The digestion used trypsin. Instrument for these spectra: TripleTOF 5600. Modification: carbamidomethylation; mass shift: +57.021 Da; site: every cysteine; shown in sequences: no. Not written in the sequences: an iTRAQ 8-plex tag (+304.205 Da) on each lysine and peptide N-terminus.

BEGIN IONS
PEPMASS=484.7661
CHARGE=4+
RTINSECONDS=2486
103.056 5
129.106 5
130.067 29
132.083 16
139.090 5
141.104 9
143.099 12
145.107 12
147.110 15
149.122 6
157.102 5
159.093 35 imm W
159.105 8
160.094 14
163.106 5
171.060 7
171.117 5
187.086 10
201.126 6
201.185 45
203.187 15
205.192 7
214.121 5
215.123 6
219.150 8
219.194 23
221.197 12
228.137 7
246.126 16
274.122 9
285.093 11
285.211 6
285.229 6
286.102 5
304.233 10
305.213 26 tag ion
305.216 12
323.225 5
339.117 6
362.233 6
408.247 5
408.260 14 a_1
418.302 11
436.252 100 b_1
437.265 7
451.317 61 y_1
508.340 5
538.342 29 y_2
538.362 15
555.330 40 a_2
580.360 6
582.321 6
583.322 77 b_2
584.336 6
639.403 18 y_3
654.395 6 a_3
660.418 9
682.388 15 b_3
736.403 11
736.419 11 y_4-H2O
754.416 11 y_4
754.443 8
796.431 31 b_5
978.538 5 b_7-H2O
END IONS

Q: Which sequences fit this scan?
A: {"MFVGGLSWDTSK": "very strong"}

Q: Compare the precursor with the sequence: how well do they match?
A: m/z calculated: 484.7669. Resulting error: -1.7 ppm.

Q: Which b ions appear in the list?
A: b1, b2, b3 and b5.

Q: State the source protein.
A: Heterogeneous nuclear ribonucleoprotein A/B (Hnrnpab, Q99020), residues 77 to 88.